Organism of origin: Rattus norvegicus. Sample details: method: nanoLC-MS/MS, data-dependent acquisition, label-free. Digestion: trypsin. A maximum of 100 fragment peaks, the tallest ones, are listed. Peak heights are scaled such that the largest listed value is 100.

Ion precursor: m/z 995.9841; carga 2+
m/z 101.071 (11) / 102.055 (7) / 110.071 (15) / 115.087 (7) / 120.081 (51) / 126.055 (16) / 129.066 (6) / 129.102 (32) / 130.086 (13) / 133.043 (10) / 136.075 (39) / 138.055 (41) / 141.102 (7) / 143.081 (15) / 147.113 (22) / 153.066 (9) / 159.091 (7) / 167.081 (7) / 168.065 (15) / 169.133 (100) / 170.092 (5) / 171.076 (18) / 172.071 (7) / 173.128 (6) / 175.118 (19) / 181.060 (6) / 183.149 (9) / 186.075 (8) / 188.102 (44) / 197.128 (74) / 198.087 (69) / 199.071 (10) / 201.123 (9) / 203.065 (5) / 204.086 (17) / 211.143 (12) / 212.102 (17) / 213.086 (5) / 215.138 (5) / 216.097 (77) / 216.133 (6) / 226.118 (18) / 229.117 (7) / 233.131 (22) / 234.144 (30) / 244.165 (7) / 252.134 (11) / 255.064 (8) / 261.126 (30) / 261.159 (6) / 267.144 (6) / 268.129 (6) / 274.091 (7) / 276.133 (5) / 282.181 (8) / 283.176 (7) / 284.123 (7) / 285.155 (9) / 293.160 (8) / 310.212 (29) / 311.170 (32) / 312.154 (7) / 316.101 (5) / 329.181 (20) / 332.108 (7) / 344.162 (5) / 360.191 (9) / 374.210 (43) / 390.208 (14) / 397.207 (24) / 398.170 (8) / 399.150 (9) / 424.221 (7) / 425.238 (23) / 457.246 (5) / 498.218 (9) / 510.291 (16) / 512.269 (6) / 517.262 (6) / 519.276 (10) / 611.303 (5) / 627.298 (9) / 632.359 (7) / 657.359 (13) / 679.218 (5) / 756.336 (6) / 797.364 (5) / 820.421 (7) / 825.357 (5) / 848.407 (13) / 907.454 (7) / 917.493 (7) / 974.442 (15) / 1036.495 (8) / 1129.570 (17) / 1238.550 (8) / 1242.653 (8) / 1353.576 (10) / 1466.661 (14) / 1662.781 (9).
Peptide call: NTLPVLDSDESYFLYSK
Confidence: almost certain, 99%
PTMs: none
Calculated monoisotopic mass: 1989.9571 Da
Mass error: -1.8 ppm
Share of listed intensity explained: 43%
Neutral mass: 1989.954 Da
Ions assigned: imm. E 102.055, imm. F 120.081, y1-18 129.102, y1-17 130.086, imm. Y 136.075, y1 147.113, a2 188.102, b2-18 198.087, b2-17 199.071, b2 216.097, y2-18 216.133, y2 234.144, internal-LPV 310.212, b3-18 311.170, b3-17 312.154, b3 329.181, internal-SDE 332.108, y3 397.207, internal-SYF 398.170, internal-YFL 424.221, internal-PVLD 425.238, y4 510.291, internal-PVLDS 512.269, internal-PVLDSD 627.298, y5 657.359, y6 820.421, y7 907.454, y8 1036.495, y10 1238.550, y11 1353.576, y12 1466.661, y14 1662.781